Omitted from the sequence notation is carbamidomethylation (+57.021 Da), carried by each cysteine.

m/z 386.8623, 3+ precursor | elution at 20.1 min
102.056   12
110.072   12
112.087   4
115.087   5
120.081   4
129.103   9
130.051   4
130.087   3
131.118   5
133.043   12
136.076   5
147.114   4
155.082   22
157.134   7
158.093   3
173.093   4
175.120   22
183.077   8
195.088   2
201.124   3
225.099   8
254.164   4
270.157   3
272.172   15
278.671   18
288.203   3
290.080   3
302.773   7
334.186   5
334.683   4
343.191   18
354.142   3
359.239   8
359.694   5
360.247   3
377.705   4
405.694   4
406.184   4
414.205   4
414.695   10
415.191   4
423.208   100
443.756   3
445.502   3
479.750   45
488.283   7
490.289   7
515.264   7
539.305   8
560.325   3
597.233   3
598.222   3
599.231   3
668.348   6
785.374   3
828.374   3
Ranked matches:
#1 EALCEQRPR: 0.99
PTMs: only the fixed ones
Elemental formula: C46H79N17O16S
Monoisotopic mass: 1157.5611 Da
Share of listed intensity explained: 64%
Bonds covered: 7 of 8
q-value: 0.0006
Observed mass: 1157.565 Da
Residues the ladder does not order: Q6-R7
Fragment matches: y_1 175.120 | y_2 272.172 | y_4 2+ 278.671 | y_5 2+ 343.191 | y_6 2+ 423.208 | y_7 2+ 479.750 | y_8 2+ 515.264 | y_1-NH3 158.093 | y_2-H2O 254.164 | y_4-NH3 539.305 | y_4-NH3 2+ 270.157 | y_5-NH3 668.348 | y_5-H2O 2+ 334.186 | y_6-NH3 828.374 | y_6-H2O 2+ 414.205 | y_6-NH3 2+ 414.695 | b_2-H2O 183.077 | a_1 102.056 | a_2 173.093 | int(CE) 290.080 | immonium R-NH3 112.087 | immonium C(cam) 133.043

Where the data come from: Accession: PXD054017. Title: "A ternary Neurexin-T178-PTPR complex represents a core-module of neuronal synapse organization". The study's record names Mus musculus and Rattus norvegicus. Digestion: trypsin. Ions fragmented via HCD.